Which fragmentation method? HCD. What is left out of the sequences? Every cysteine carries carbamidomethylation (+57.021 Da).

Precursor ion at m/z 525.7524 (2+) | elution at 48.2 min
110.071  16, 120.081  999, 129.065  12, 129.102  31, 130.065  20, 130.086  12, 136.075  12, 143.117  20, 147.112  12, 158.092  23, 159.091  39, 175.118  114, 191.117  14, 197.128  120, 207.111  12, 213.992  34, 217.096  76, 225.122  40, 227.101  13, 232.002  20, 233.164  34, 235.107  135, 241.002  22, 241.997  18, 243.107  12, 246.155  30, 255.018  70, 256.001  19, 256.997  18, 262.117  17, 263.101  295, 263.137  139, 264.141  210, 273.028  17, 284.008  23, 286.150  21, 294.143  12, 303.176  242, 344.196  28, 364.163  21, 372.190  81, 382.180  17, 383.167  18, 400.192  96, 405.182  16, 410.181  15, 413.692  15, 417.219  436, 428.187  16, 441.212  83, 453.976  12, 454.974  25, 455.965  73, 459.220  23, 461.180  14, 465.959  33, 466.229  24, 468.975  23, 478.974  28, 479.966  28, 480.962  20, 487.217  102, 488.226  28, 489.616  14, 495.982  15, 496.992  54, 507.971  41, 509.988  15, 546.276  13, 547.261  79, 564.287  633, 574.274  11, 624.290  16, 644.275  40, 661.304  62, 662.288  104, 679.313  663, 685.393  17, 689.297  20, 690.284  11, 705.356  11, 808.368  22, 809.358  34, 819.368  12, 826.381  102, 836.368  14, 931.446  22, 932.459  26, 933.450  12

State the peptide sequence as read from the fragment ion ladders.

Neutral mass 1049.490 Da (precursor m/z 525.7524, 2+).

y series, reading in from the C-terminus, initial value water plus a proton (19.018):
y1 175.118: +156.100 = R
y2 246.155: +71.037 = A
y3 303.176: +57.021 = G
y4 417.219: +114.043 = N
y5 564.287: +147.068 = F
y6 679.313: +115.026 = D
y7 826.381: +147.068 = F
From: last y ion; to: whole peptide (MH+); difference: 224.12 = a gap that this step does not resolve

b ions read from the N-terminal end; the starting point is a proton (1.007):
b? 225.122: +224.115 = a gap that this step does not resolve
b? 372.190: +147.068 = F
b? 487.217: +115.027 = D

From these steps alone: [224.115]FDFNGAR.

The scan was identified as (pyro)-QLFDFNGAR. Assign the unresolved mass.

Gap 224.115 -> (pyro)-QL (224.116)
Its calculated mass is 1049.493 Da, and the precursor gives 1049.490.

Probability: 0.99
Interpreted peaks: imm F = 120.081, y6 = 679.313, y5 = 564.287, y4 = 417.219, int(FD) = 263.101, y3 = 303.176, int(FD-CO) = 235.107, a2 = 197.128, y1 = 175.118, y6-NH3 = 662.288, y7 = 826.381, b4 = 487.217, y4-NH3 = 400.192, b3 = 372.190, y5-NH3 = 547.261, y6-H2O = 661.304, b2 = 225.122, y7-NH3 = 809.358, y2 = 246.155, a3 = 344.196, y1-NH3 = 158.092, a4 = 459.220, y7-H2O = 808.368, y3-NH3 = 286.150, int(FN) = 262.117, y7-NH3(2+) = 405.182, y7(2+) = 413.692, int(NGA) = 243.107, int(GA) = 129.065, b2-H2O = 207.111